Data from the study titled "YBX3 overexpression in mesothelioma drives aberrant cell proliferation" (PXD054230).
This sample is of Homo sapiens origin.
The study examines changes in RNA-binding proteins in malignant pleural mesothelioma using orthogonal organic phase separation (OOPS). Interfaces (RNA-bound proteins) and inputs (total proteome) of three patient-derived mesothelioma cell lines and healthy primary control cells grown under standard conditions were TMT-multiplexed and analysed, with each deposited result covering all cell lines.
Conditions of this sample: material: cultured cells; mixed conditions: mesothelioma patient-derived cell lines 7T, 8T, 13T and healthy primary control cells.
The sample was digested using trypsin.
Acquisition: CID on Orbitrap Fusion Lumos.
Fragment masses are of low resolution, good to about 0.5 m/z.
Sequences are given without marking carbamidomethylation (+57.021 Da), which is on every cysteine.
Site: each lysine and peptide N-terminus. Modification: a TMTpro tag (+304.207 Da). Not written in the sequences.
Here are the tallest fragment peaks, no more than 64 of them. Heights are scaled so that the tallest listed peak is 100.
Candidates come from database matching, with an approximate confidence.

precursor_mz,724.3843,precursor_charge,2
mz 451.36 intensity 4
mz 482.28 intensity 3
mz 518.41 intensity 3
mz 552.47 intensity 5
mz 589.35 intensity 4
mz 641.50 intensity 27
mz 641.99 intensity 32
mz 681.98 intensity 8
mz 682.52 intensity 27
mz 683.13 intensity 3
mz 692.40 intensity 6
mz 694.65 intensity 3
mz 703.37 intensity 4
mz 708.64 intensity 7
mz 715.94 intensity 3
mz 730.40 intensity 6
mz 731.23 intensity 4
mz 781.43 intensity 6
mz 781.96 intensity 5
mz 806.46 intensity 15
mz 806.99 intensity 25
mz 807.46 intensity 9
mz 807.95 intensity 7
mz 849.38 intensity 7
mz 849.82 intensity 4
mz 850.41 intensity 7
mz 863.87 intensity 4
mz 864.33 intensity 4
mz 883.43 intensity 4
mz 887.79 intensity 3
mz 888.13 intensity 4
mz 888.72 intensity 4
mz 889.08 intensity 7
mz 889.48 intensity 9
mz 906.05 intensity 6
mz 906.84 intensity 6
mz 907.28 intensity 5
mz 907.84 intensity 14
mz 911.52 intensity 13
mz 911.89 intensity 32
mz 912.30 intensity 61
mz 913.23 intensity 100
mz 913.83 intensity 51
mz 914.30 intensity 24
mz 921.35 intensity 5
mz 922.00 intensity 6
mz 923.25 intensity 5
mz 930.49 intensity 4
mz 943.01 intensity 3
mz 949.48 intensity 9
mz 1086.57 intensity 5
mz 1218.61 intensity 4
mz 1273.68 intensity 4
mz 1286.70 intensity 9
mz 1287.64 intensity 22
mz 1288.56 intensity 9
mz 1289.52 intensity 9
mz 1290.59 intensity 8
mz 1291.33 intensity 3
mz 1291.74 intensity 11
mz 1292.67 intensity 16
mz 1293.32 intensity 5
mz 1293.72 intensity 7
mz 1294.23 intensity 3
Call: GGVAEACPNIR
Confidence in the match: 99%
Precursor mass error: -2.3 ppm | Backbone bonds with an ion: 6 of 10 | Source protein: Tubulin-specific chaperone E (TBCE, Q15813) | Protein positions: 146-156 | Measured neutral mass: 1446.754 Da
Ion assignments: 949.48: b7, 730.40: y6, 1086.57: y10, 1273.68: b10, 589.35: b4, 731.23: y6 M+1, 930.49: y8, 482.28: y4-NH3, 518.41: b3